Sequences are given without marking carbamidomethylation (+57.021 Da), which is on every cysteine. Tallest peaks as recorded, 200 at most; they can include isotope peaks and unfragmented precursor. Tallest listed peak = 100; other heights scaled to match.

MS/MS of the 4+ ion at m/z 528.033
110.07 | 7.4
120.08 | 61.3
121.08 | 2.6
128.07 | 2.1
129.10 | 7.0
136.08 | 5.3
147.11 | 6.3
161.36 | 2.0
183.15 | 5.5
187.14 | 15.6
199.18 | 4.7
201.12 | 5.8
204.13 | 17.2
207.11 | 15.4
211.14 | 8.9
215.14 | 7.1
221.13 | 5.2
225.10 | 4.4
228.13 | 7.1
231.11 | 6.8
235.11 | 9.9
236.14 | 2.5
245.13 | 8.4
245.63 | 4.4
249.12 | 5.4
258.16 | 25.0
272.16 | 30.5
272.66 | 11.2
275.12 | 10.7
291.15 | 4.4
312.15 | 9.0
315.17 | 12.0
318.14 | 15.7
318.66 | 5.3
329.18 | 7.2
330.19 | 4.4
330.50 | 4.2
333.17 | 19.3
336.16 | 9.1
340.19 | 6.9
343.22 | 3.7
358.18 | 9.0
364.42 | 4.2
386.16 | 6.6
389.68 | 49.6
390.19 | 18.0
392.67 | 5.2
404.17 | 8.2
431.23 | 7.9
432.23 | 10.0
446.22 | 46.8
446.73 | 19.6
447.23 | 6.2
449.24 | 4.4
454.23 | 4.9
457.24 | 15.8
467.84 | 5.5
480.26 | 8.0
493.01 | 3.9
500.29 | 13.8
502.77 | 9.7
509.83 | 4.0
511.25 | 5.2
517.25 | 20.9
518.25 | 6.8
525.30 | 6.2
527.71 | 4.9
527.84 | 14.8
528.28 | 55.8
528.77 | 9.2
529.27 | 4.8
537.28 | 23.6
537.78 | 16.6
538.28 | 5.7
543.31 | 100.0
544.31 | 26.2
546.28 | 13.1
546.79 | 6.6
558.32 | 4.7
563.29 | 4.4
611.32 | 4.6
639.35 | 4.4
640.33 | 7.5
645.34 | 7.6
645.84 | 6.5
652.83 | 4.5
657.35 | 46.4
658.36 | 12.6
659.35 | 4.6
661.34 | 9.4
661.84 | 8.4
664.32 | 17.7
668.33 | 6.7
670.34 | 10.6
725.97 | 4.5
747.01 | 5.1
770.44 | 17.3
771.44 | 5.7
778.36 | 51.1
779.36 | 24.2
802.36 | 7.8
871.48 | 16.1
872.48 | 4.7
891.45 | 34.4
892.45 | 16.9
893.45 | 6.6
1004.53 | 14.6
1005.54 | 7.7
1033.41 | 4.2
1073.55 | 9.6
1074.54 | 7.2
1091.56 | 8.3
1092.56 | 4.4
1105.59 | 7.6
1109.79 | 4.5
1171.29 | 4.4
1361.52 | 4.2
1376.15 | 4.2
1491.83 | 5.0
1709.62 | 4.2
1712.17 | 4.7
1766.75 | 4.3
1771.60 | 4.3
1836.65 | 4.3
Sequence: HHEIFNLLSFTLNPLEGK - confident, 99%
Modifications: none
Explained intensity: 72%
Backbone bonds with an ion: 15 of 17
Peak assignments: 110.07 is Imm-H, 120.08 is Imm-F, 121.08 is Imm-F M+1, 129.10 is y(1)-H2O+, 147.11 is y(1)+, 183.15 is PL-CO internal, 187.14 is TL-CO internal, 201.12 is LS internal, 204.13 is y(2)+, 207.11 is SF-CO internal, 211.14 is PL internal, 215.14 is TL internal, 221.13 is FT-CO internal, 228.13 is NL internal, 231.11 is FT-H2O internal, 235.11 is SF internal, 249.12 is FT internal, 272.16 is y(5)++, 272.66 is y(5)++ M+1, 275.12 is b(2)+, 315.17 is y(3)-H2O+, 318.14 is SFT-H2O internal, 329.18 is y(6)++, 333.17 is y(3)+, 336.16 is SFT internal, 340.19 is PLE internal, 386.16 is b(3)-H2O+, 389.68 is b(6)++, 390.19 is b(6)++ M+1, 404.17 is b(3)+, 446.22 is b(7)++, 449.24 is LSFT internal, 454.23 is NPLE internal, 502.77 is b(8)++, 517.25 is b(4)+, 518.25 is b(4)+ M+1, 525.30 is y(5)-H2O+, 537.28 is b(9)-H2O++, 537.78 is b(9)-H2O++ M+1, 538.28 is b(9)-H2O++ M+2, 543.31 is y(5)+, 544.31 is y(5)+ M+1, 546.28 is b(9)++, 546.79 is b(9)++ M+1, 639.35 is y(6)-H2O+, 640.33 is y(6)-NH3+, 657.35 is y(6)+, 658.36 is y(6)+ M+1, 661.34 is b(11)-H2O++, 661.84 is b(11)-H2O++ M+1, 664.32 is b(5)+, 670.34 is b(11)++, 770.44 is y(7)+, 771.44 is y(7)+ M+1, 778.36 is b(6)+, 779.36 is b(6)+ M+1, 871.48 is y(8)+, 872.48 is y(8)+ M+1, 891.45 is b(7)+, 892.45 is b(7)+ M+1, 893.45 is b(7)+ M+2, 1004.53 is b(8)+, 1005.54 is b(8)+ M+1, 1073.55 is b(9)-H2O+, 1074.54 is b(9)-NH3+, 1091.56 is b(9)+, 1092.56 is b(9)+ M+1, 1105.59 is y(10)+

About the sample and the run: Recorded for this sample: run type: standard. Precursors were fragmented using HCD. The peptides are synthetic standards.